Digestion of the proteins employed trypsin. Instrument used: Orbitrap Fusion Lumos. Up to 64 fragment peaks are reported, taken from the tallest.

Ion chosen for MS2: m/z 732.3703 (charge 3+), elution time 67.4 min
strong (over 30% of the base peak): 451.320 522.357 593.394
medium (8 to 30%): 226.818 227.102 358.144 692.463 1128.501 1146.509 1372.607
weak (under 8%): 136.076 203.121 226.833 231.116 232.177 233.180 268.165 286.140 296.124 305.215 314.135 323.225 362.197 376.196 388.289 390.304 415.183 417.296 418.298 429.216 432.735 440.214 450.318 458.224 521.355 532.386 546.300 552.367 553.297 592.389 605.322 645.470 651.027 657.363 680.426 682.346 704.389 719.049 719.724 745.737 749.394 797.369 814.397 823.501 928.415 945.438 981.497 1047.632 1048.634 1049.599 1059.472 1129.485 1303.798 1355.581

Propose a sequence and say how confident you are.
ATIDGLENMNSPEMVAAK(tmtpro) (prob. 0.99)

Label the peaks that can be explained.
593.394 -> y3+, 522.357 -> y2+, 451.320 -> y1+, 227.102 -> int(PE), 692.463 -> y4+, 1146.509 -> b11+, 358.144 -> int(PEM), 1128.501 -> b11-H2O+, 1372.607 -> b13+, 553.297 -> b6-H2O+, 305.215 -> tag ion, 945.438 -> b9+, 823.501 -> y5+, 1129.485 -> b11-NH3+, 440.214 -> b5-H2O+, 1049.599 -> y7+, 1355.581 -> b13-NH3+, 268.165 -> b3-H2O+, 286.140 -> int(IDG), 314.135 -> int(SPE), 458.224 -> b5+, 682.346 -> b7-H2O+, 814.397 -> b8+, 231.116 -> int(MV), 203.121 -> int(MV-CO), 1059.472 -> b10+, 296.124 -> int(SPE-H2O), 928.415 -> b9-NH3+, 415.183 -> int(DGLE), 797.369 -> b8-NH3+

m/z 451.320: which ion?
Peak m/z 451.320 -> y1+: the last residue (K), charge 1+.